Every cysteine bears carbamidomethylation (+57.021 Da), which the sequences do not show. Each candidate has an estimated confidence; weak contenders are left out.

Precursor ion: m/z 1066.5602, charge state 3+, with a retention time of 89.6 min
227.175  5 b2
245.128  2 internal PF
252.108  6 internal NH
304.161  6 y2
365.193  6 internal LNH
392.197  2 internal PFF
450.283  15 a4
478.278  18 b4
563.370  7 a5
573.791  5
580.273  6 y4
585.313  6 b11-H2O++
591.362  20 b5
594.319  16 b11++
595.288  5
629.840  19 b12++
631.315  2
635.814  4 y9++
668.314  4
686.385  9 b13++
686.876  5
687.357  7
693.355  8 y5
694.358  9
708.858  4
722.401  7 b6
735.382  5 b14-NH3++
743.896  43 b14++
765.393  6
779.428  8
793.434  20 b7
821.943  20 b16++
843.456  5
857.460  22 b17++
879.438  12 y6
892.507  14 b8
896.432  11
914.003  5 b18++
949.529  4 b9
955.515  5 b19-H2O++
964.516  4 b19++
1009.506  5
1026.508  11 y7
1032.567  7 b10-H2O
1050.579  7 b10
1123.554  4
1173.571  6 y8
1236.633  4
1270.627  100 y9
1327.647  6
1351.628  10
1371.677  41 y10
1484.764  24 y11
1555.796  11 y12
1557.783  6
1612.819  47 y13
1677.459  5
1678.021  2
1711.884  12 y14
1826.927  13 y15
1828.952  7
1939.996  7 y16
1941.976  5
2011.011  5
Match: ILNHIMAVGTHALDVGALTPFFWLFEER
Reliability: 99%
PTMs: none; Molecular formula: C151H225N37O38S; Explained intensity: 82%; Bond coverage: 23 of 27; From protein: Complex I-49kD (ND-49, Q9V4E0); Location: 185-212; Measured neutral mass: 3196.659 Da; Stretches of unproven order: N3-H4, F25-E26, E27-R28

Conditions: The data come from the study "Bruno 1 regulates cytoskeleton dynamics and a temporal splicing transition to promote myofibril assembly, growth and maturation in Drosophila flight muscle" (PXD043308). The material is from Drosophila melanogaster. The proteins were cleaved with trypsin. The fragmentation method was HCD, and the measurements were made on Q Exactive HF.